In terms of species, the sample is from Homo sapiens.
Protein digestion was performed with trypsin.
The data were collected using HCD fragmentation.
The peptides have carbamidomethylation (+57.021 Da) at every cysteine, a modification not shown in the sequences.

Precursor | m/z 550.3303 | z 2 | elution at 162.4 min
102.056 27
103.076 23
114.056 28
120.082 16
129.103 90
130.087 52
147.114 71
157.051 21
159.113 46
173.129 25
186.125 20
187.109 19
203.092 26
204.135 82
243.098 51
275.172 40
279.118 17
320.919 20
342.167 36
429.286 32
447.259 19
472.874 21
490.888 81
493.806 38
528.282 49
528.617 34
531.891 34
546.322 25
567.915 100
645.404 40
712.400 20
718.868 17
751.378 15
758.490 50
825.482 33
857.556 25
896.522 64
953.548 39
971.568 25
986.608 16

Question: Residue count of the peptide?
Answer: Residues: 10.

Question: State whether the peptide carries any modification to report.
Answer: Yes. On the peptide: acetylation on the N-terminus.

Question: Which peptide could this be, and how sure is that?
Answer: [Acetyl]-AEVLRTLAGK
Estimated confidence: 99%

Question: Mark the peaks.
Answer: 129.103 -> y1-H2O | 204.135 -> y2 | 147.114 -> y1 | 896.522 -> b8 | 130.087 -> y1-NH3 | 243.098 -> b2 | 758.490 -> y7 | 275.172 -> y3 | 645.404 -> y6 | 953.548 -> b9 | 493.806 -> y9 2+ | 342.167 -> b3 | 825.482 -> b7 | 429.286 -> y8 2+ | 114.056 -> b1 | 102.056 -> immonium E | 857.556 -> y8 | 186.125 -> y2-H2O | 712.400 -> b6 | 187.109 -> y2-NH3 | 986.608 -> y9

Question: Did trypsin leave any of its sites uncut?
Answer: Cleavage was missed after R5, for a total of 1.

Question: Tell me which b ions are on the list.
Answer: b1, b2, b3, b6, b7, b8 and b9.